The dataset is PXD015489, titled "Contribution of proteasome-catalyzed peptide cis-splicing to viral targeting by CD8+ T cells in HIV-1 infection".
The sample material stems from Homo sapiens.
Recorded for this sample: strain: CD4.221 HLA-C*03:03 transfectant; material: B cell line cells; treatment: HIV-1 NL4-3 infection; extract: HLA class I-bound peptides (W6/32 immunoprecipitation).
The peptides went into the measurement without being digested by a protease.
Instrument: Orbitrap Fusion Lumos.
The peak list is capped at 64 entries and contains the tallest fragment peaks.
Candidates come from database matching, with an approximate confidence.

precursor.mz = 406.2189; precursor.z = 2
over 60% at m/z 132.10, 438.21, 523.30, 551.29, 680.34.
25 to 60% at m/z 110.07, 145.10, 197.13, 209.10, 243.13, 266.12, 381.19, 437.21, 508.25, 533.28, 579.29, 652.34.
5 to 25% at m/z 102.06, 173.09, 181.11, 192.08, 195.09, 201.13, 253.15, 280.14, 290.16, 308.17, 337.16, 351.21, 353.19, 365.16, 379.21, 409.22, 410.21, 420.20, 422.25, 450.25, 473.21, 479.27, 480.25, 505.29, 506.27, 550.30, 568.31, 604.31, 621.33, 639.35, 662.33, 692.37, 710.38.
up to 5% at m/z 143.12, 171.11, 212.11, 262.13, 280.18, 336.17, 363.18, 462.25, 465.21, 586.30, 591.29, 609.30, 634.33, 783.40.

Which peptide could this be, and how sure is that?
TAAHGLEL
Posterior probability: 99%
Runners-up: none in contention

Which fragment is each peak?
102.06 imm. E; 110.07 imm. H; 132.10 y1; 143.12 GL-CO internal; 145.10 a2; 171.11 GL internal; 173.09 b2; 181.11 AH-CO internal; 195.09 HG internal; 209.10 AH internal; 243.13 y2-H2O; 266.12 AHG internal; 280.14 AAH internal; 308.17 HGL internal; 337.16 AAHG internal; 353.19 a4; 363.18 b4-H2O; 379.21 AHGL internal; 381.19 b4; 410.21 a5; 420.20 b5-H2O; 437.21 HGLE internal; 438.21 b5; 523.30 a6; 533.28 b6-H2O; 550.30 y5-H2O; 551.29 b6; 568.31 y5; 621.33 y6-H2O; 639.35 y6; 652.34 a7; 662.33 b7-H2O; 680.34 b7; 692.37 y7-H2O; 710.38 y7

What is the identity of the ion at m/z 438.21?
The ion b5 gives the peak at m/z 438.21; it corresponds to the first 5 residues (TAAHG), charge 1+.

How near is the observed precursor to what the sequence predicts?
The computed m/z is 406.2191; the error is therefore -0.4 ppm.

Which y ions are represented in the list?
y1, y5, y6 and y7.

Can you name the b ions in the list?
b2, b4, b5, b6 and b7.